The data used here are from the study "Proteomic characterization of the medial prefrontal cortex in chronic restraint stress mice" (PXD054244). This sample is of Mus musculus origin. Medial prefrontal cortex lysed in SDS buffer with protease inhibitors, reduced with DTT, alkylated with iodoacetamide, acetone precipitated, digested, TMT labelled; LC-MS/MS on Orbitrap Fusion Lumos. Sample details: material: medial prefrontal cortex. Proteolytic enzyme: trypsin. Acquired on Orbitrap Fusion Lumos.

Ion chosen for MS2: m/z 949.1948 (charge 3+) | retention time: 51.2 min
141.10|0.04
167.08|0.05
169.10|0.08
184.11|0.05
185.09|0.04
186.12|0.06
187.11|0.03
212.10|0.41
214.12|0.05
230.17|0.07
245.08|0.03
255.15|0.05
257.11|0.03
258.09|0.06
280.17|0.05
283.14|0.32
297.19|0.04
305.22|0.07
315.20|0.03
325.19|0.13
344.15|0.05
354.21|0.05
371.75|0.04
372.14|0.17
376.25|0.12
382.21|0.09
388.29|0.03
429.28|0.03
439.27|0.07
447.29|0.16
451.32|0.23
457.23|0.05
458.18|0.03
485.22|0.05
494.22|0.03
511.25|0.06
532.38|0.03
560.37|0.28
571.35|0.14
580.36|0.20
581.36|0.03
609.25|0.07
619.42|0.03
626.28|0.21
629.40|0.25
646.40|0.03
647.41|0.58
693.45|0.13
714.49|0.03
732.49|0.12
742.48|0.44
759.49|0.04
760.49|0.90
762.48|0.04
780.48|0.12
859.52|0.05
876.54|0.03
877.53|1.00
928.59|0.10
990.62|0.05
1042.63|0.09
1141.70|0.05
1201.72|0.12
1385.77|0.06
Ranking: {"[TMTpro]-AALSLPANVEDVC[Carbamidomethyl]PNIPSLEK[TMTpro]": "99%"}
PTMs: a TMTpro tag on the N-terminus, carbamidomethylation on C13 and a TMTpro tag on K21
Elemental formula: C113[13C]14H211N27[15N]4O39S
Calculated mass: 2844.5552 Da
Share of listed intensity explained: 88%
Cleavages seen: 16 of 20
Protein: Ryanodine receptor 2 (Ryr2, E9Q401)
Precursor neutral mass: 2844.563 Da
Stretches of unproven order: P6-A7, E10-D11, V12-C13, P14-N15
Peak annotations: 877.53 y5+, 760.49 b5+, 647.41 b4+, 742.48 b5-H2O+, 212.10 internal PN, 283.14 internal PAN, 560.37 b3+, 629.40 b4-H2O+, 451.32 y1+, 626.28 internal PANVED, 580.36 y2+, 372.14 internal C[Carbamidomethyl]PN, 447.29 b2+, 325.19 internal PNI, 693.45 y3+, 780.48 y4+, 732.49 a5+, 376.25 b1+, 1201.72 y8+, 928.59 b7+, 1042.63 b8+, 382.21 internal PANV, 169.10 internal PA, 305.22 intact tag, 439.27 y5++, 511.25 internal PANVE, 258.09 internal C[Carbamidomethyl]P, 1385.77 b11+, 186.12 internal NV-CO, 990.62 y6+, 344.15 internal VED, 167.08 internal PS-H2O, 214.12 internal NV, 485.22 internal C[Carbamidomethyl]PNI, 859.52 y5-H2O+, 1141.70 b9+, 184.11 internal PN-CO, 185.09 internal PS, 141.10 internal PA-CO, 429.28 b2-H2O+, 245.08 internal ED, 532.38 a3+